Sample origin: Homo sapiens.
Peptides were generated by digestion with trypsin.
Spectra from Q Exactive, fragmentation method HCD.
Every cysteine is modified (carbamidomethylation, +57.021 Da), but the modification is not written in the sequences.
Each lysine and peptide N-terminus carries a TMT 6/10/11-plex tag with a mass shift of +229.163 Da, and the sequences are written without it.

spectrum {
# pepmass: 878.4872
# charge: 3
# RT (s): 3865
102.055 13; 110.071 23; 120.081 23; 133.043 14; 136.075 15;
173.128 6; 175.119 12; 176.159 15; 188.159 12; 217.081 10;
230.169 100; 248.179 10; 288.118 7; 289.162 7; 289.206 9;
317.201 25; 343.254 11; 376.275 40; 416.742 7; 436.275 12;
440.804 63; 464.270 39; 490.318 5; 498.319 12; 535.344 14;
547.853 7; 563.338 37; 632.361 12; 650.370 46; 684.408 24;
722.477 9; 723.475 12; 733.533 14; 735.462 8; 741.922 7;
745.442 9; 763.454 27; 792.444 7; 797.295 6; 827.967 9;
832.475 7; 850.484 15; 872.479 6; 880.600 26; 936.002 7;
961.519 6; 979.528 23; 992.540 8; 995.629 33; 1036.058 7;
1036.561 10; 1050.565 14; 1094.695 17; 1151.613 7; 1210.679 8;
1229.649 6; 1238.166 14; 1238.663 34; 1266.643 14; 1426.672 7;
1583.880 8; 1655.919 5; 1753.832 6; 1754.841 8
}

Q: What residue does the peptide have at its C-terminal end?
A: Lysine, i.e. K.

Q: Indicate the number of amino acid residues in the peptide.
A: A total of 17 residues.

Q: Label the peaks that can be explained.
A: {"376.275": "y1 +K", "733.533": "y2 +K", "880.600": "y3 +F", "440.804": "y3 2+", "995.629": "y4 +D", "498.319": "y4 2+", "1094.695": "y5 +V", "547.853": "y5 2+", "684.408": "y7 2+ +CL", "741.922": "y8 2+ +D", "1583.880": "y9 +T", "792.444": "y9 2+", "827.967": "y10 2+ +A", "936.002": "y12 2+ +SE", "992.540": "y13 2+ +I", "1036.058": "y14 2+ +S", "317.201": "b1 +S", "464.270": "b2 +F", "563.338": "b3 +V", "650.370": "b4 +S", "763.454": "b5 +I", "850.484": "b6 +S", "979.528": "b7 +E", "1050.565": "b8 +A", "1151.613": "b9 +T", "1266.643": "b10 +D", "1426.672": "b11 +C", "632.361": "b4-H2O", "745.442": "b5-H2O", "832.475": "b6-H2O", "961.519": "b7-H2O", "289.206": "a1", "436.275": "a2", "535.344": "a3", "735.462": "a5", "872.479": "precursor-H2O 3+", "217.081": "internal-SE", "288.118": "internal-SEA", "102.055": "imm(E)", "120.081": "imm(F)", "133.043": "imm(C(cam))", "230.169": "cleaved tag", "1036.561": "y14 2+ 13C"}

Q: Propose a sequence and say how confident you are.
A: SFVSISEATDCLVDFKK 99%

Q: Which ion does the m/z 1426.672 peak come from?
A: m/z 1426.672 represents b11, namely the first 11 residues (SFVSISEATDC), charge 1+.

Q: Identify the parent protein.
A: BRCA1-A complex subunit RAP80 (UIMC1, Q96RL1), residues 681 to 697.

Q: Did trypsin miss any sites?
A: 1 missed: after K16.